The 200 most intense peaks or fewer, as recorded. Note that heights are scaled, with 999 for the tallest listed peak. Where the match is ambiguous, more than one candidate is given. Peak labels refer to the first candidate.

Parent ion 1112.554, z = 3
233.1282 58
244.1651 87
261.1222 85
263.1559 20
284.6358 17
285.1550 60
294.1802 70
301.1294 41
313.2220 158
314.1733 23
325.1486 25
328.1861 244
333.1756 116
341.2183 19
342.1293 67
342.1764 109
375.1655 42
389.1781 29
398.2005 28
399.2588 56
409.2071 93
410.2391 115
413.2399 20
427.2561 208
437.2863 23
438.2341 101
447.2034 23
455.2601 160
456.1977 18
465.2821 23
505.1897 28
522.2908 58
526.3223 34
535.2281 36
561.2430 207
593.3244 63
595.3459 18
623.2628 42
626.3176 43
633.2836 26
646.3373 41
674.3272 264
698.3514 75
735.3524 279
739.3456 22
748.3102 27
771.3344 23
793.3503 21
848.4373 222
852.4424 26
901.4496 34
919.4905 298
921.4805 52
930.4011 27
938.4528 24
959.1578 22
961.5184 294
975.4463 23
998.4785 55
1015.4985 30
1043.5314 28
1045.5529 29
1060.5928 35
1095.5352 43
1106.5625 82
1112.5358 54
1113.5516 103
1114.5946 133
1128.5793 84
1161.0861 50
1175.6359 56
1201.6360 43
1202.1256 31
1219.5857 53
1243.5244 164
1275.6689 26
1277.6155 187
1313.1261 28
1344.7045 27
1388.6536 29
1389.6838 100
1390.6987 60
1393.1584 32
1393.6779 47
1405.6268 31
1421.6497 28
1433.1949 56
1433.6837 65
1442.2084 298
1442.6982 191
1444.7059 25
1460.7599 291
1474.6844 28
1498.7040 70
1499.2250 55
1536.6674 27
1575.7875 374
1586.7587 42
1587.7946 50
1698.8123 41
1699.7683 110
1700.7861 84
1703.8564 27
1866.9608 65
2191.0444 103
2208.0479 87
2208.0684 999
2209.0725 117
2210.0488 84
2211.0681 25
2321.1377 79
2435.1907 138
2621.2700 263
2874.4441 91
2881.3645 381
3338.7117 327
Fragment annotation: 2208.07 (y20); 2881.36 (y25); 1575.79 (y15); 961.52 (y9); 1460.76 (y14); 735.35 (y7); 674.33 (int(PYWNI)); 2621.27 (y23); 848.44 (y8); 561.24 (int(NPYW)); 455.26 (b5); 313.22 (a4); 2435.19 (y22); 2209.07 (y20 13C); 333.18 (y3); 342.18 (int(GGLN)); 2191.04 (y20-NH3); 438.23 (b5-NH3); 261.12 (int(PY)); 1128.58 (b10); 1106.56 (precursor-H2O+++); 2321.14 (y21); 698.35 (b7-NH3); 342.13 (int(PDE)); 1866.96 (y17); 285.16 (int(GLN)); 522.29 (y10-NH3++); 233.13 (int(PY-CO)); 998.48 (y18++); 1161.09 (y21++); 1095.54 (y20-H2O++); 1586.76 (b29-NH3++); 375.17 (int(NPY)); 301.13 (int(WN)); 535.23 (y5); 1060.59 (y10); 901.45 (b8); 1015.50 (b9); 505.19 (int(PDEY)); 1703.86 (y16); 748.31 (int(PDEYKN(deam))); 633.28 (int(PDEYK)); 852.44 (y16++); 1275.67 (y12); 1444.71 (b26++); 938.45 (b16++); 447.20 (int(PYW)); 341.22 (b4)
Interpretation: LGGLNPYWNIPDEYKN(deam)ANTNVIILSSN(deam)GEK
How sure: 85%
Other possibilities: LGGNLPYWNIPDEYKN(deam)ANTNVIILSSN(deam)GEK [10%]
These differ by one swap of neighbours.
Formula: C149H227N37O50
Monoisotopic mass: 3334.6358 Da
Share of listed intensity explained: 55%
From protein: Protein involved in gliding motility SprC (SAMN05444388_108160, A0A1M5RIS8)
Location: 410-439
Species: Flavobacterium johnsoniae
Neutral mass: 3334.640 Da
Stretches of unproven order: L1-L4, P6-Y7, P11-D12, A17-N18, T19-N20, L24-S25, G28-K30

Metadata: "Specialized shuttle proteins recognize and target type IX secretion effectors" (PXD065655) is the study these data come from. The sample was sourced from Flavobacterium johnsoniae. The sample: strain: CJ1827 (streptomycin-resistant derivative of ATCC 17061); material: cell lysate; medium: Casitone Yeast Extract (CYE); extract: anti-GFP co-immunoprecipitation after DSSO cross-linking. enzyme=trypsin. The experiment used Q Exactive Plus as its mass spectrometer. The peak lists were processed by MaxQuant, which moves fragments of known charge to their 1+ m/z.